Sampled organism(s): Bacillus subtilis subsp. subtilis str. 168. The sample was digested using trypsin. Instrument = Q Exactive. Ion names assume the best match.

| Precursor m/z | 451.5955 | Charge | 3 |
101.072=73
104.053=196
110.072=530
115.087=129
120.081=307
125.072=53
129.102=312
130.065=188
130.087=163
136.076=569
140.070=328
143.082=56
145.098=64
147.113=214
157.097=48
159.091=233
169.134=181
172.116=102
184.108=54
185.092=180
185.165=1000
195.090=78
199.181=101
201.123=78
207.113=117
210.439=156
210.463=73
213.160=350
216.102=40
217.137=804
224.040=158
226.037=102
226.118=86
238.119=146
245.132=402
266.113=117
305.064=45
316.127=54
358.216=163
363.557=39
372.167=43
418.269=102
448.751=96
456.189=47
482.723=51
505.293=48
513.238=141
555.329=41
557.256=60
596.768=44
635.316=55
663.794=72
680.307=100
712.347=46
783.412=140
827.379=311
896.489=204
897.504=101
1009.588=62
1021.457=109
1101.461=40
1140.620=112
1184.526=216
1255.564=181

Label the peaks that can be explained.
147.11 y1+, 418.27 y4+, 555.33 y5+, 783.41 y7+, 896.49 y8+, 448.75 y8++, 1009.59 y9+, 505.29 y9++, 1140.62 y10+, 213.16 b2+, 129.10 y1-H2O+, 130.09 y1-NH3+, 201.12 y4-NH3++, 185.17 a2+, 358.22 internal-LML, 104.05 immonium M, 110.07 immonium H

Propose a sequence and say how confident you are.
VLMLLNNHGTLK
Match probability: 99%
Alternative assignments: nothing close

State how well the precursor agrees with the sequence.
Taking 451.5955 as the calculated m/z, the error equals +0.1 ppm.

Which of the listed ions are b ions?
b2.

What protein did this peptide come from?
Uncharacterized HTH-type transcriptional regulator YfiV (yfiV, O31564), residues 54 to 65.

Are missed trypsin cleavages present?
Missed cleavages: none.